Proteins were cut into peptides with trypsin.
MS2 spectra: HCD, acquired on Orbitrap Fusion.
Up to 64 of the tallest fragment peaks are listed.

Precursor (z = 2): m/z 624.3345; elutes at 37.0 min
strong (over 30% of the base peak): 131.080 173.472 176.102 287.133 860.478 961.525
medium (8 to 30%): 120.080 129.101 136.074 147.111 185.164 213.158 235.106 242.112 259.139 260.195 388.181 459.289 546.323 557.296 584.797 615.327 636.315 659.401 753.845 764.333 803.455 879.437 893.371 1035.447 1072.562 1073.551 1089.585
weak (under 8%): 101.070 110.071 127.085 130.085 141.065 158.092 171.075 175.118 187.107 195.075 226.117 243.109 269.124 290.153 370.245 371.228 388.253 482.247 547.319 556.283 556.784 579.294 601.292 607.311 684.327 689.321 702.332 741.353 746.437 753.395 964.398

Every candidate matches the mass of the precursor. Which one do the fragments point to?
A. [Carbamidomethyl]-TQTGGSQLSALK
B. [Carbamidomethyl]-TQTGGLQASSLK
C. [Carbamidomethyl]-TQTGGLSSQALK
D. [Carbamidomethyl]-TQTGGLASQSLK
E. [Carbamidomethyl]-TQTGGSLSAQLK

It's E: [Carbamidomethyl]-TQTGGSLSAQLK. Count of matched b and y ions: 10 for A, 9 for B, 12 for C, 9 for D and 14 for E.

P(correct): 0.85
Interpreted peaks: 101.070 -> Q immonium | 129.101 -> y1-H2O | 130.085 -> y1-NH3 | 131.080 -> a1 | 147.111 -> y1 | 259.139 -> a2 | 260.195 -> y2 | 269.124 -> b2-H2O | 287.133 -> b2 | 370.245 -> y3-H2O | 371.228 -> y3-NH3 | 388.181 -> b3 | 388.253 -> y3 | 459.289 -> y4 | 546.323 -> y5 | 615.327 -> prec-H2O 2+ | 659.401 -> y6 | 684.327 -> b7-H2O | 702.332 -> b7 | 746.437 -> y7 | 803.455 -> y8 | 860.478 -> y9 | 961.525 -> y10 | 1072.562 -> y11-NH3 | 1089.585 -> y11